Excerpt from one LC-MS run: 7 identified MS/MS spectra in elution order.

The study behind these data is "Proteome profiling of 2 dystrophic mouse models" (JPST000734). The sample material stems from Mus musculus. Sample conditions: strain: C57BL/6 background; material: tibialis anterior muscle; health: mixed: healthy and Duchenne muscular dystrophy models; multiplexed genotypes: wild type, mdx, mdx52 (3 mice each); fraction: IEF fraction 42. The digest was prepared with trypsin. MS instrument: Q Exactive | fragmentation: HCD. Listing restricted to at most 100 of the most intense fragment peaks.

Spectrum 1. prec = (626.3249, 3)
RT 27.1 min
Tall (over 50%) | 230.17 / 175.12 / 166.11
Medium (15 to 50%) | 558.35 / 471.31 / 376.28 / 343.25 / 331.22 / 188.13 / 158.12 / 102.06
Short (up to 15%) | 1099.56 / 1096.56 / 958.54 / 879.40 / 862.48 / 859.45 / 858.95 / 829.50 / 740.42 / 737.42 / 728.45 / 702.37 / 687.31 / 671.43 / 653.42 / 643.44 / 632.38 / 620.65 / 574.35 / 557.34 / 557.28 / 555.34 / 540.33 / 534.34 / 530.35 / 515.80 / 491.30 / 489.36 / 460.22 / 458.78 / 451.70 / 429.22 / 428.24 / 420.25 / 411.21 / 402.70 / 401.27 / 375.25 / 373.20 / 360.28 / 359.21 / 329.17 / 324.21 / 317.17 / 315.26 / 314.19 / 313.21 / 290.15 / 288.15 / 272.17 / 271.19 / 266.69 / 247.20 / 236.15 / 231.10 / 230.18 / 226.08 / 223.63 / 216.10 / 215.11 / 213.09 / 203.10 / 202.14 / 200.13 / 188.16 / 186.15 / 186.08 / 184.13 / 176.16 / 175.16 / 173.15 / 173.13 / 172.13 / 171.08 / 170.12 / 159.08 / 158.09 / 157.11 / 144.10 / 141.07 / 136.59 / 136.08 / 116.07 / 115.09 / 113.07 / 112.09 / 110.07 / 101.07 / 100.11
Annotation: 101.07 -> imm Q, 102.06 -> imm E, 112.09 -> imm R-NH3, 157.11 -> y1-H2O, 158.09 -> y1-NH3, 166.11 -> y2++, 175.12 -> y1, 215.11 -> y3-NH3++, 223.63 -> y3++, 230.17 -> tag ion, 288.15 -> y4++, 313.21 -> y2-H2O, 314.19 -> y2-NH3, 315.26 -> a1, 331.22 -> y2, 343.25 -> b1, 428.24 -> y3-H2O, 429.22 -> y3-NH3, 451.70 -> y7-NH3++, 460.22 -> y7++, 471.31 -> b2, 530.35 -> a3, 540.33 -> b3-H2O, 557.28 -> y4-H2O, 558.35 -> b3, 620.65 -> parent-NH3+++, 643.44 -> a4, 653.42 -> b4-H2O, 671.43 -> b4, 687.31 -> y5-NH3, 728.45 -> b5, 829.50 -> b6, 958.54 -> b7
Sequences that fit:
1. [TMT6plex]-LQSIGTENTEEN[Deamidated]RR, 99%
PTMs: a TMT 6/10/11-plex tag on the N-terminus and deamidation on N12; Intensity explained: 54%; Cleavages seen: 11 of 13; Precursor neutral mass: 1875.953 Da

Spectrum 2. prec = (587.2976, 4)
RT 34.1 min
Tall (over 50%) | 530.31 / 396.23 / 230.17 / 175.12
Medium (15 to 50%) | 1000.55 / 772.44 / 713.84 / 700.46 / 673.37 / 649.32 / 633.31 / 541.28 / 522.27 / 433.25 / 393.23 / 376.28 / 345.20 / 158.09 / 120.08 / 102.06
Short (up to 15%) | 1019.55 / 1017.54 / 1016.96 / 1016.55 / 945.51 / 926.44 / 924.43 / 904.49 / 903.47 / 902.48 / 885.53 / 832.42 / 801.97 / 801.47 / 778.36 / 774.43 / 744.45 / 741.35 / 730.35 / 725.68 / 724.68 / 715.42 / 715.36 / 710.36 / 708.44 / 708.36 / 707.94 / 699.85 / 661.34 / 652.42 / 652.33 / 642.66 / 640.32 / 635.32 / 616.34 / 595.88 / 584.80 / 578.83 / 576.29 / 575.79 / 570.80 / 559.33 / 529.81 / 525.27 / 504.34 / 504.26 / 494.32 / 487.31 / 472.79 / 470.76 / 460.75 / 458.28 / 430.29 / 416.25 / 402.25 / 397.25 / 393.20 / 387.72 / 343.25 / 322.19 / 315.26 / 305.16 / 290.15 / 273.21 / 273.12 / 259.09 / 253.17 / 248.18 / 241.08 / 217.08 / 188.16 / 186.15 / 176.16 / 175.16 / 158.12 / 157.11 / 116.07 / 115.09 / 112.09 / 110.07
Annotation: 102.06 -> imm E, 112.09 -> imm R-NH3, 120.08 -> imm F, 157.11 -> y1-H2O, 158.09 -> y1-NH3, 175.12 -> y1, 217.08 -> int(DT), 230.17 -> tag ion, 241.08 -> int(EE-H2O), 259.09 -> int(EE), 305.16 -> y2-NH3, 322.19 -> y2, 387.72 -> y6-NH3++, 393.20 -> b1, 393.23 -> y3, 396.23 -> y6++, 433.25 -> b3++, 460.75 -> y7++, 504.26 -> y4-H2O, 522.27 -> y4, 525.27 -> y8++, 541.28 -> b5++, 575.79 -> b6-H2O++, 576.29 -> b6-H2O++ 13C, 584.80 -> b6++, 633.31 -> y10++, 640.32 -> b7-H2O++, 649.32 -> b7++, 661.34 -> y5-NH3, 713.84 -> b8++, 741.35 -> y12++, 774.43 -> y6-NH3, 778.36 -> b9++, 902.48 -> y7-H2O, 903.47 -> y7-NH3
Sequences that fit:
1. [TMT6plex]-M[Dioxidation]K[TMT6plex]DTDSEEEIREAFR, 90%
PTMs: a TMT 6/10/11-plex tag on the N-terminus, dioxidation on M1 and a TMT 6/10/11-plex tag on K2; Intensity explained: 50%; Cleavages seen: 11 of 14; Precursor neutral mass: 2345.161 Da

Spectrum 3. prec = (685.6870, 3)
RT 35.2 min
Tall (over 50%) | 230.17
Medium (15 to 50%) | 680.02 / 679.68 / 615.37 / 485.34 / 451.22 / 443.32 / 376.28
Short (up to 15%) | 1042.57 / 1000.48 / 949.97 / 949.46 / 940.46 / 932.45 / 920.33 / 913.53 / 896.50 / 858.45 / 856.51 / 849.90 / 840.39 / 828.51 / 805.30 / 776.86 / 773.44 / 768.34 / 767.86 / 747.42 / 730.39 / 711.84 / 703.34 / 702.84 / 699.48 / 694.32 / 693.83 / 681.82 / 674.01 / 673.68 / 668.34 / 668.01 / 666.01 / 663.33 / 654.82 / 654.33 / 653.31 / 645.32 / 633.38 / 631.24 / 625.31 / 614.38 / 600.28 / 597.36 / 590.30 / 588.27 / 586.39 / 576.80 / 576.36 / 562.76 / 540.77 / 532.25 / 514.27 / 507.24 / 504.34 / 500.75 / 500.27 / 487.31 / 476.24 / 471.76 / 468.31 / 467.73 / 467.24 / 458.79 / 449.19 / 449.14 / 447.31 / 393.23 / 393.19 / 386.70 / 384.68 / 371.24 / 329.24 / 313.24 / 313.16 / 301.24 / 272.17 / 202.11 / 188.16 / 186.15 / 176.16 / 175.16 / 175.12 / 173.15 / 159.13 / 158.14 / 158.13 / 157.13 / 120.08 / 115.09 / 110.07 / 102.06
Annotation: 102.06 -> imm E, 230.17 -> tag ion, 301.24 -> a1, 329.24 -> b1, 376.28 -> y1, 468.31 -> b2-NH3, 485.34 -> b2, 487.31 -> y2-NH3, 504.34 -> y2, 507.24 -> y6++, 562.76 -> y7-H2O++, 586.39 -> a3, 597.36 -> b3-NH3, 600.28 -> y8++, 614.38 -> b3, 615.37 -> y3-H2O, 633.38 -> y3, 654.82 -> b9++, 679.68 -> parent-H2O+++, 680.02 -> parent-NH3+++, 702.84 -> b10-H2O++, 703.34 -> b10-H2O++ 13C, 711.84 -> b10++, 730.39 -> y4-NH3, 747.42 -> y4, 767.86 -> b11-NH3++, 828.51 -> a5, 840.39 -> b12++, 856.51 -> b5, 896.50 -> b6-NH3, 913.53 -> b6, 1042.57 -> b7
Sequences that fit:
1. [TMT6plex]-VRELEGEVENEQK[TMT6plex] and a calcium ion in place of two protons (+37.947 Da), position not fixed by the fragments, 90%
Precursor neutral mass: 2054.039 Da

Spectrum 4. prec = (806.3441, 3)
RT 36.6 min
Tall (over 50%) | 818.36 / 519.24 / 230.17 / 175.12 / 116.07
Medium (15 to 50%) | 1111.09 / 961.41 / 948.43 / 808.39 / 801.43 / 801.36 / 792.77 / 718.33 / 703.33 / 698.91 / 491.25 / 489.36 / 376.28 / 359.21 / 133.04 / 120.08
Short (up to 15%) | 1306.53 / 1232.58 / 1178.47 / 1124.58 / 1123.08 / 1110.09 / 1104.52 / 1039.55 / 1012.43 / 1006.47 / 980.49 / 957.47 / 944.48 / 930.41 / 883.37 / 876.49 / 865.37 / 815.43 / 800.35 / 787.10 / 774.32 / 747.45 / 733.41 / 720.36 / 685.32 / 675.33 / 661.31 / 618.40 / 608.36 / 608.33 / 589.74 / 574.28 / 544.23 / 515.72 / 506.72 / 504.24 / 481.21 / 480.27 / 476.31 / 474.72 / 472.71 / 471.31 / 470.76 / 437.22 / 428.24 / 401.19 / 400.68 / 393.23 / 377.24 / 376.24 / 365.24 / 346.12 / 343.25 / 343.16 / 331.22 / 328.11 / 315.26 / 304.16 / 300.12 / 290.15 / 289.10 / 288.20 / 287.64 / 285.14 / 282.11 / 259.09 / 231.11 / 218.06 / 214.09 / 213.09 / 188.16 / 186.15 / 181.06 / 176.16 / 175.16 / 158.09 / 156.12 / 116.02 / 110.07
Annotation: 110.07 -> imm H, 120.08 -> imm F, 133.04 -> imm C(cam), 158.09 -> y1-NH3, 175.12 -> y1, 230.17 -> tag ion, 282.11 -> int(PSD-H2O), 287.64 -> y4++, 289.10 -> int(C[Carbamidomethyl]GA), 290.15 -> y2, 300.12 -> int(PSD), 331.22 -> a1, 346.12 -> int(C[Carbamidomethyl]GAG), 359.21 -> b1, 437.22 -> y3, 474.72 -> y8-CH4SO++, 491.25 -> a2, 506.72 -> y8++, 519.24 -> b2, 574.28 -> y4, 661.31 -> y5, 675.33 -> a4, 685.32 -> b4-H2O, 703.33 -> b4, 718.33 -> y6, 800.35 -> y14++, 801.36 -> y7-CH4SO, 818.36 -> b5, 865.37 -> y7, 948.43 -> y8-CH4SO, 961.41 -> b6, 1012.43 -> y8, 1104.52 -> y10-CH4SO, 1178.47 -> b8, 1232.58 -> y12-CH4SO, 1306.53 -> b10
Sequences that fit:
1. [TMT6plex]-EC[Carbamidomethyl]PSDE[Methyl]C[Carbamidomethyl]GAGVFM[Oxidation]GSHFDR, 90%
PTMs: a TMT 6/10/11-plex tag on the N-terminus, carbamidomethylation on C2, methylation on E6, carbamidomethylation on C7 and oxidation on M13; Intensity explained: 55%; Cleavages seen: 15 of 18; Precursor neutral mass: 2416.010 Da

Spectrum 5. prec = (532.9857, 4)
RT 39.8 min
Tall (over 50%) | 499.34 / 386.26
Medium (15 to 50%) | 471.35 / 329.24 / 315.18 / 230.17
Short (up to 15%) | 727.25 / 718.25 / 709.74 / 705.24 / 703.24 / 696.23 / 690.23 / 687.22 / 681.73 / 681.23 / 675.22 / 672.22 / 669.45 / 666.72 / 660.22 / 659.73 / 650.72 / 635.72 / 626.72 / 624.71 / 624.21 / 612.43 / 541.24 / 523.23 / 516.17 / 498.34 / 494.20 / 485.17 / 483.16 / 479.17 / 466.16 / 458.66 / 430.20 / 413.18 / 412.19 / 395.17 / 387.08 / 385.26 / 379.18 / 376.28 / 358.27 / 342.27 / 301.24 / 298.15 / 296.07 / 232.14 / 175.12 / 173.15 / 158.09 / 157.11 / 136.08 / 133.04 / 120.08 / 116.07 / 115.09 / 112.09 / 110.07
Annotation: 112.09 -> imm R-NH3, 133.04 -> imm C(cam), 136.08 -> imm Y, 157.11 -> y1-H2O, 158.09 -> y1-NH3, 175.12 -> y1, 230.17 -> tag ion, 232.14 -> y2, 301.24 -> a1, 315.18 -> y3-CH4SO, 329.24 -> b1, 358.27 -> a2, 379.18 -> y3, 386.26 -> b2, 430.20 -> y4-CH4SO, 471.35 -> a3, 494.20 -> y4, 499.34 -> b3, 612.43 -> b4, 669.45 -> b5, 687.22 -> y11++
Sequences that fit:
1. [TMT6plex]-VGLIGSC[Carbamidomethyl]TNSSYEDM[Oxidation]GR with a calcium ion in place of two protons (+37.947 Da) (unlocalised), 90%
Precursor neutral mass: 2127.914 Da

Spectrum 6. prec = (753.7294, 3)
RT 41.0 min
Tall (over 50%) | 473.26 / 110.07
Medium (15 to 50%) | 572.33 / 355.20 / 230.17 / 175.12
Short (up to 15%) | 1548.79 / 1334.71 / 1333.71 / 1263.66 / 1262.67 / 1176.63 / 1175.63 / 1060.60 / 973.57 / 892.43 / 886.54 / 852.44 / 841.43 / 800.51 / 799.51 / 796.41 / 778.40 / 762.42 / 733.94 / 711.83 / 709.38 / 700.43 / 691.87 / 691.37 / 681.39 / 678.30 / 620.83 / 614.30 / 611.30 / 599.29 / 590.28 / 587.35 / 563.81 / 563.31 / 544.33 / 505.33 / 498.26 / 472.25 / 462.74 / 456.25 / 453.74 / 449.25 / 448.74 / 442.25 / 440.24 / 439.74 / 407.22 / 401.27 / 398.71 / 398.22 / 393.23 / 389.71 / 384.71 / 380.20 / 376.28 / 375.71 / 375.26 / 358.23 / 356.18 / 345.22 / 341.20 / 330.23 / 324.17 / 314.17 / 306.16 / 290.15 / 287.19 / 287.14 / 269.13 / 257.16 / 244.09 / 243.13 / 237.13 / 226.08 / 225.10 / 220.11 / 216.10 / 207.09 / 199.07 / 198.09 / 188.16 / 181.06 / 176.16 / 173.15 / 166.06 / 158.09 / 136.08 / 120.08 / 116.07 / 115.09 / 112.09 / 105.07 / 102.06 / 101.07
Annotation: 101.07 -> imm Q, 102.06 -> imm E, 110.07 -> imm H, 112.09 -> imm R-NH3, 158.09 -> y1-NH3, 175.12 -> y1, 198.09 -> int(SQ-H2O), 207.09 -> int(HS-H2O), 216.10 -> int(SQ), 225.10 -> int(HS), 230.17 -> tag ion, 237.13 -> int(VH), 243.13 -> int(LE), 257.16 -> y2-NH3, 269.13 -> int(SQA-H2O), 287.14 -> int(SQA), 287.19 -> b1, 306.16 -> int(VHS-H2O), 314.17 -> int(LEA), 324.17 -> int(VHS), 330.23 -> a2, 345.22 -> y3, 355.20 -> b5++, 358.23 -> b2, 389.71 -> b6-H2O++, 398.71 -> b6++, 453.74 -> b7-H2O++, 462.74 -> b7++, 473.26 -> b3, 498.26 -> b8++, 544.33 -> a4, 572.33 -> b4, 587.35 -> y5, 590.28 -> b10-H2O++, 599.29 -> b10++, 681.39 -> a5, 691.37 -> b5-H2O, 700.43 -> y6, 709.38 -> b5, 778.40 -> b6-H2O, 796.41 -> b6, 799.51 -> y7, 800.51 -> y7 13C, 886.54 -> y8, 973.57 -> y9, 1060.60 -> y10, 1175.63 -> y11, 1176.63 -> y11 13C, 1262.67 -> y12, 1263.66 -> y12 13C, 1333.71 -> y13, 1334.71 -> y13 13C, 1548.79 -> y15
Sequences that fit:
1. [TMT6plex]-GADVHSQASDSSSVLLEAVR with an M+2 precursor, 99%
PTMs: a TMT 6/10/11-plex tag on the N-terminus; Intensity explained: 79%; Cleavages seen: 17 of 19; Precursor neutral mass: 2258.166 Da (M+2 peak)

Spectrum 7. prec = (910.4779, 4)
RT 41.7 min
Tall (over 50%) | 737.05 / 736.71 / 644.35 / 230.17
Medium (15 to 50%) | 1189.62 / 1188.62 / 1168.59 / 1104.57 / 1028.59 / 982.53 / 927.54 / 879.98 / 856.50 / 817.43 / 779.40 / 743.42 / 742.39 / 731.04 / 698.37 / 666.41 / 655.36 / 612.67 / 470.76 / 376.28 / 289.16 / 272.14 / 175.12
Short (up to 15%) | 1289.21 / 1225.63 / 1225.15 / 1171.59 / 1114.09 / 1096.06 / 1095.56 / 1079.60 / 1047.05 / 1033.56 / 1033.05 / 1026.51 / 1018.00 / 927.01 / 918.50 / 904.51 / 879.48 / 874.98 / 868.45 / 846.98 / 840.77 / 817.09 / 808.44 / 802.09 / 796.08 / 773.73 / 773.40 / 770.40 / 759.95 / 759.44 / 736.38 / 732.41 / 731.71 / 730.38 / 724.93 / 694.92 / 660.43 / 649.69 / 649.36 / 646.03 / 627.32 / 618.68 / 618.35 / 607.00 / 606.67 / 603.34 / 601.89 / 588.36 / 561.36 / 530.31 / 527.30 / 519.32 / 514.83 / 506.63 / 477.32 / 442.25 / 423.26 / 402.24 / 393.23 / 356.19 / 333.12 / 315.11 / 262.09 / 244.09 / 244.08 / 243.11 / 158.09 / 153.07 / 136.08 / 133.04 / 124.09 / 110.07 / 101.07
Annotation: 101.07 -> imm Q, 133.04 -> imm C(cam), 158.09 -> y1-NH3, 175.12 -> y1, 230.17 -> tag ion, 243.11 -> int(NQ), 244.08 -> int(C[Carbamidomethyl]T-H2O), 244.09 -> int(DQ), 262.09 -> int(C[Carbamidomethyl]T), 272.14 -> y2-NH3, 289.16 -> y2, 315.11 -> int(C[Carbamidomethyl]TA-H2O), 333.12 -> int(C[Carbamidomethyl]TA), 356.19 -> int(NQL), 402.24 -> y3, 423.26 -> b3++, 506.63 -> b7+++, 530.31 -> y4, 601.89 -> b4++, 612.67 -> b11+++, 627.32 -> y5-NH3, 644.35 -> y5, 655.36 -> b12+++, 666.41 -> b5++, 694.92 -> b6++, 698.37 -> b13+++, 736.71 -> b14+++, 737.05 -> b14+++ 13C, 743.42 -> y6, 759.44 -> b7++, 759.95 -> b7++ 13C, 779.40 -> b15+++, 817.09 -> b16+++, 817.43 -> b16+++ 13C, 856.50 -> y7, 874.98 -> b10++, 918.50 -> b11++, 927.54 -> y8, 982.53 -> b12++, 1028.59 -> y9, 1047.05 -> b13++, 1095.56 -> b14-H2O++, 1096.06 -> b14-NH3++, 1104.57 -> b14++, 1168.59 -> b15++, 1171.59 -> y10-NH3, 1188.62 -> y10, 1189.62 -> y10 13C, 1225.15 -> b16++
Sequences that fit:
1. [TMT6plex]-EK[TMT6plex]EK[TMT6plex]EGESSGSQEDQLC[Carbamidomethyl]TALVNQLNR with an M+2 precursor, 99%
PTMs: a TMT 6/10/11-plex tag on the N-terminus, a TMT 6/10/11-plex tag on K2, a TMT 6/10/11-plex tag on K4 and carbamidomethylation on C17; Intensity explained: 69%; Cleavages seen: 21 of 25; Precursor neutral mass: 3637.882 Da (M+2 peak)